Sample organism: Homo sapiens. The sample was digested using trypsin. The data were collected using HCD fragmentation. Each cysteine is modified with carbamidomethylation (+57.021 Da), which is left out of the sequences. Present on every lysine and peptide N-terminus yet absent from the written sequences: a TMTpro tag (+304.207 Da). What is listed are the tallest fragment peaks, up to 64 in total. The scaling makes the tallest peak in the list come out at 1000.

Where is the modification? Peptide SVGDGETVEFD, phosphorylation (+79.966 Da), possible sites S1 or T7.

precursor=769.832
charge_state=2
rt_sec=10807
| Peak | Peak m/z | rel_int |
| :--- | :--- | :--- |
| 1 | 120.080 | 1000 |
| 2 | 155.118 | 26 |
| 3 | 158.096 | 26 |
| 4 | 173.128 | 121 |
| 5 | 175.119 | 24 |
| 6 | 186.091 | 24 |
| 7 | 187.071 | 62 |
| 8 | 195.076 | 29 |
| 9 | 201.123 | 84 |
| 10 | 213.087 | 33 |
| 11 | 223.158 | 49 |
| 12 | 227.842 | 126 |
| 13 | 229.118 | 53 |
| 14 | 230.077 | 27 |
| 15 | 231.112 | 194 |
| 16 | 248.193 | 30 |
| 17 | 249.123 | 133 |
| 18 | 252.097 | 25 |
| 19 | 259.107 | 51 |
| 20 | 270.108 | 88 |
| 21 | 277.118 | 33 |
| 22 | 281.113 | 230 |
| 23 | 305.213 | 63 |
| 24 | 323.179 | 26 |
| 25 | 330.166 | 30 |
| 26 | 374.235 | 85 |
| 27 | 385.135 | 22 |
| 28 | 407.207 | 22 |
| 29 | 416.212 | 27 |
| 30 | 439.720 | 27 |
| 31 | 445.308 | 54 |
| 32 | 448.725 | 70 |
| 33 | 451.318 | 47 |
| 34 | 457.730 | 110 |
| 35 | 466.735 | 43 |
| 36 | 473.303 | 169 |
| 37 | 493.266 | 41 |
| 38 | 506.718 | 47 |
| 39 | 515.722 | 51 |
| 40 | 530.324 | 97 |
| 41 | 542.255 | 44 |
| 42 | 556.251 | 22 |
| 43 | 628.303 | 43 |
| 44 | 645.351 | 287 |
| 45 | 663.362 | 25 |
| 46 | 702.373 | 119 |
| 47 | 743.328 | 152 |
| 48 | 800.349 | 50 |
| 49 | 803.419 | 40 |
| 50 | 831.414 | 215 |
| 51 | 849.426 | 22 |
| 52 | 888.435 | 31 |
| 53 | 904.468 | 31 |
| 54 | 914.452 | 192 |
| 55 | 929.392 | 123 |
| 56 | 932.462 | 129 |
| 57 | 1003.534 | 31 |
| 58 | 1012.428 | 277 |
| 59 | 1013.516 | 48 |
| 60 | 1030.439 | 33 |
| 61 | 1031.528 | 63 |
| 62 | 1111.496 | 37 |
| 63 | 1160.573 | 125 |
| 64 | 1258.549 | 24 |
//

Site assignment: S1 (S(ph)VGDGETVEFD). The modification must be on S1, not on T7, to fit b4 at 743.328, b5 at 800.349 and b6 at 929.392.

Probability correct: 99%
Peak labels: imm. F 120.080 | internal-TV-CO 173.128 | internal-GE 187.071 | internal-TV 201.123 | internal-VE 229.118 | internal-GDG 230.077 | internal-EF-CO 249.123 | internal-EF-H2O 259.107 | internal-EF 277.118 | y2 281.113 | tag ion 305.213 | internal-ETV 330.166 | b2-H3PO4 473.303 | b3-H3PO4 530.324 | b3 628.303 | b4-H3PO4 645.351 | b5-H3PO4 702.373 | b4 743.328 | b5 800.349 | b6-H3PO4 831.414 | b6 929.392 | b7-H3PO4 932.462 | b7-H2O 1012.428 | b7 1030.439 | b8-H3PO4 1031.528 | b8-H2O 1111.496 | b9-H3PO4 1160.573 | b9 1258.549